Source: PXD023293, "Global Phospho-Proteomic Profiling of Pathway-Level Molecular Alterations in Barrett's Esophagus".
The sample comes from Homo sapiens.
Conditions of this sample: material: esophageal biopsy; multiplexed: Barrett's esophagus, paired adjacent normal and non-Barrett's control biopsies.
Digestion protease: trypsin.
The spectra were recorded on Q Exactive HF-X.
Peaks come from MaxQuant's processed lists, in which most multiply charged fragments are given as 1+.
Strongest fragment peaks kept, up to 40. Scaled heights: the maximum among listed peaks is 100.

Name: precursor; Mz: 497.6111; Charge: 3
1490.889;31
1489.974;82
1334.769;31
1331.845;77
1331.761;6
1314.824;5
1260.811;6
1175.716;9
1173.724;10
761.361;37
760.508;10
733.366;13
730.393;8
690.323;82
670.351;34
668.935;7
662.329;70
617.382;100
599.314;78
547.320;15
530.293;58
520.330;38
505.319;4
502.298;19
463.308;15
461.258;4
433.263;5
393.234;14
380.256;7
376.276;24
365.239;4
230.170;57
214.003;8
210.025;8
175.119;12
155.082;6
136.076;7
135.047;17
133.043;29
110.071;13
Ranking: {"[TMT6plex]-YHC[Carbamidomethyl]AIPGSK[TMT6plex]": "99%"}
Monoisotopic mass: 1489.8117 Da; Intensity explained: 55%; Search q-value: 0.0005; Protein match: Intermembrane lipid transfer protein VPS13C (VPS13C, Q709C8); Organism: Homo sapiens; Precursor neutral mass: 1489.811 Da; Stretches of unproven order: none
Matched peaks:
y1 +K[TMT6plex]	376.276
y2 +S	463.308
y3 +G	520.330
y4 +P	617.382
b1 +[TMT6plex]-Y	393.234
b2 +H	530.293
b3 +C[Carbamidomethyl]	690.323
b4 +A	761.361
a1	365.239
a2	502.298
a3	662.329
a4	733.366
internal PG	155.082
Imm-H	110.071
Imm-C(cam)	133.043
Imm-Y	136.076
cleaved tag	230.170